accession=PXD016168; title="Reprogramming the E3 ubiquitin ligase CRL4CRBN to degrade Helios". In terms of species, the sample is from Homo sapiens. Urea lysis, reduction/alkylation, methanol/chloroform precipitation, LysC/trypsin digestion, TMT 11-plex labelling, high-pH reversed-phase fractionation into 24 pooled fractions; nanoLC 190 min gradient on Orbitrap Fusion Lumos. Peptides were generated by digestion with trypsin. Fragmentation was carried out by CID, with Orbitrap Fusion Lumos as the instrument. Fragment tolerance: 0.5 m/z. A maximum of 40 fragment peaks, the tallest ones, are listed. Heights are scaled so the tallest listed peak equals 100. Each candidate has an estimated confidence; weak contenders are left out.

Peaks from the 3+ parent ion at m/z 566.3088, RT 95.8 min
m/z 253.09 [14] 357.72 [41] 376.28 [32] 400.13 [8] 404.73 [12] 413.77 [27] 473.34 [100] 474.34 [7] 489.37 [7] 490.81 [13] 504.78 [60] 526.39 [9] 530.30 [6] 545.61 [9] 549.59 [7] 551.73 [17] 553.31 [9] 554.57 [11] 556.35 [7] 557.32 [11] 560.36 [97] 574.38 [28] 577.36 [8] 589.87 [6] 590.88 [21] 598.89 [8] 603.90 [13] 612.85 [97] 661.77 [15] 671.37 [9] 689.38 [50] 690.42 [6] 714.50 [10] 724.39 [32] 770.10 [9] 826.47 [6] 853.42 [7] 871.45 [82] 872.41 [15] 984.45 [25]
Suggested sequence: [TMT6plex]-EAFFFHDTPK[TMT6plex]
Estimated confidence: high, 99%
Mods: a TMT 6/10/11-plex tag on the N-terminus and a TMT 6/10/11-plex tag on K10; Error: +1.1 ppm; Matched intensity: 75%; Bonds covered: 7 of 9; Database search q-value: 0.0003; Source protein: Type II inositol 1,4,5-trisphosphate 5-phosphatase (INPP5B, P32019); Residues: 389-398
Assigned peaks: 376.28 = y(1) | 404.73 = y(5)-H2O++ | 413.77 = y(5)++ | 473.34 = y(2) | 474.34 = y(2) iso1 | 504.78 = b(6)++ | 553.31 = b(7)-H2O++ | 556.35 = y(3)-H2O | 557.32 = y(3)-NH3 | 560.36 = precursor-H2O+++ | 574.38 = y(3) | 577.36 = b(3) | 603.90 = b(8)-H2O++ | 612.85 = b(8)++ | 671.37 = y(4)-H2O | 689.38 = y(4) | 690.42 = y(4) iso1 | 724.39 = b(4) | 826.47 = y(5) | 853.42 = b(5)-H2O | 871.45 = b(5) | 872.41 = b(5) iso1